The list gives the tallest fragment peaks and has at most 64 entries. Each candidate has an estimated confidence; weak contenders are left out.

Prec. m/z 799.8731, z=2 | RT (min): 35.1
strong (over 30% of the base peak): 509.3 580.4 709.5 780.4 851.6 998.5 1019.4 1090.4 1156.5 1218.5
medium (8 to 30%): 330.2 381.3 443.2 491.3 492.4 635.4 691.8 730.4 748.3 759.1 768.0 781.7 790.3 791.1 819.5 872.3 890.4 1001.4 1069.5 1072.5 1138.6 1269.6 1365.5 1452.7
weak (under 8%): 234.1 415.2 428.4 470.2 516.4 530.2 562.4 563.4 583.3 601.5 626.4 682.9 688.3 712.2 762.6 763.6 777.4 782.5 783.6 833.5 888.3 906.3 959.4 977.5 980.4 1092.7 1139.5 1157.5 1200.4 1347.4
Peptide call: SELISAM[+15.9949]AAEAQM[+15.9949]SK (confidence 99%)
Mods: oxidation on M7 and oxidation on M13 | Formula: C64H111N17O26S2 | Monoisotopic mass: 1597.7328 Da | Share of listed intensity explained: 86% | Bond coverage: 13 of 14 | Taxon: Bacteroides thetaiotaomicron | Measured neutral mass: 1597.732 Da | Order taken from the database: S1-E2
Fragment annotation: y11 = 1156.5, y5 = 580.4, y6 = 709.5, b10 = 1019.4, y9 = 998.5, y7 = 780.4, b12 = 1218.5, b11 = 1090.4, y8 = 851.6, y4 = 509.3, b9 = 890.4, y10 = 1069.5, y3 = 381.3, y13++ = 691.8, b13 = 1365.5, b10-H2O = 1001.4, b9-H2O = 872.3, y12++ = 635.4, b7 = 748.3, b11-H2O = 1072.5, b3 = 330.2, b4 = 443.2, prec-H2O++ = 791.1, b8 = 819.5, b14 = 1452.7, y11-H2O = 1138.6, b7-H2O = 730.4, y12 = 1269.6, b6 = 601.5, b6-H2O = 583.3, a4 = 415.2, b5 = 530.2, y13-H2O++ = 682.9, y5-H2O = 562.4, y11 M+1 = 1157.5, y12-H2O++ = 626.4, y8-H2O = 833.5, y9-H2O = 980.4, y2 = 234.1

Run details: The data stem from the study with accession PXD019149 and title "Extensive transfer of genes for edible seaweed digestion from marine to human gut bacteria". Species: Bacteroides thetaiotaomicron. The sample: strain: 3731. The digest was prepared with trypsin. How were the spectra acquired? On LTQ Orbitrap Classic, using CID. Fragment tolerance: 0.5 m/z.